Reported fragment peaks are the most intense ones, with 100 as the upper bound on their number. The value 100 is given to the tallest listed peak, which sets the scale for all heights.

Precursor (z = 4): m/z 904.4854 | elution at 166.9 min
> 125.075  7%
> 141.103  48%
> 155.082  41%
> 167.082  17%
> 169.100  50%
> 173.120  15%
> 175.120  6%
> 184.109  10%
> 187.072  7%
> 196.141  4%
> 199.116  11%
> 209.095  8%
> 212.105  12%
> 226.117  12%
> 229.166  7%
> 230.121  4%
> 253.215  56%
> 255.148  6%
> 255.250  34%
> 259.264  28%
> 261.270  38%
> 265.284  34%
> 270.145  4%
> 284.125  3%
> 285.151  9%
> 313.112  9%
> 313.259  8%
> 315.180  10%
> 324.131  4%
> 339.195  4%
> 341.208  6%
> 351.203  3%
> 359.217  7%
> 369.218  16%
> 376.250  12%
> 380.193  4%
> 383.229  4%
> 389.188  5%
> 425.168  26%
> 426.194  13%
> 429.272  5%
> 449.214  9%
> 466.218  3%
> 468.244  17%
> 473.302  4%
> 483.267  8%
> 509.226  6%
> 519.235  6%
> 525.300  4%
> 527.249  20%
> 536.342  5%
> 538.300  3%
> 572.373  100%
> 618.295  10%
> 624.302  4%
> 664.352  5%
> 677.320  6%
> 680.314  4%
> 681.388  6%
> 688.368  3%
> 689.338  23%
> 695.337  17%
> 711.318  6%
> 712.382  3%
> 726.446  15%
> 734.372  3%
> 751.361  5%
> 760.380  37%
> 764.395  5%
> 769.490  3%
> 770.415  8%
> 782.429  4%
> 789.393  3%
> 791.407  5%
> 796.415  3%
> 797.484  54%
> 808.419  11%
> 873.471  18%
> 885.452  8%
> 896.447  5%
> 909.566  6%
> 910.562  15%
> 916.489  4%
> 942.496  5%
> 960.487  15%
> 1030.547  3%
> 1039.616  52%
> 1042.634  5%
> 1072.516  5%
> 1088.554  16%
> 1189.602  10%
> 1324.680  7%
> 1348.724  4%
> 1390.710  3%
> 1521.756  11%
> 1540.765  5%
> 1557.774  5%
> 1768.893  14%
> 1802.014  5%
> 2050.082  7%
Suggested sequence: [+304.2071]-APVPGALEPDAAATPAIPNPASLTQSLAAVC[+57.0215]SPR
Chance of being right: 99%
Modified residues: a TMTpro tag on the N-terminus and carbamidomethylation on C31; Chemical formula: C152[13C]7H261N41[15N]2O50S; Calculated mass: 3613.9099 Da; Error: +0.7 ppm; Explained intensity: 40%; Bond coverage: 18 of 33; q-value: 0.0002; Measured neutral mass: 3613.912 Da; Order not fixed by the main ion series: P4-G5, P9-T14, P15-I17, P18-L23, C31-P33
Peaks accounted for:
* 175.120 = y1
* 226.117 = int(PGA)
* 255.148 = y2-NH3
* 270.145 = int(ATP)
* 284.125 = int(PDA)
* 351.203 = int(PVPG)
* 376.250 = b1
* 380.193 = int(PNPA)
* 383.229 = int(TPAI)
* 468.244 = int(PGALE)
* 473.302 = b2
* 519.235 = y4
* 527.249 = int(PDAAAT)
* 572.373 = b3
* 618.295 = y5
* 689.338 = y6
* 726.446 = b5
* 760.380 = y7
* 769.490 = a6
* 770.415 = y15-H2O^2
* 797.484 = b6
* 873.471 = y8
* 910.562 = b7
* 942.496 = y9-H2O
* 960.487 = y9
* 1039.616 = b8
* 1088.554 = y10
* 1189.602 = y11
* 1540.765 = y15-NH3
* 1768.893 = y17
* 2050.082 = y20

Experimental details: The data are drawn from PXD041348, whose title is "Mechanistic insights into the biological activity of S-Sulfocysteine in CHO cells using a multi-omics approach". Sampled organism(s): Cricetulus griseus. The sample: run type: fraction series; strain: CHO-K1 GS; material: cells; extract: tryptic peptides, high pH reversed-phase fraction; fraction: fraction 4. For digestion, trypsin was used. The mass spectrometer used for acquisition was timsTOF Pro.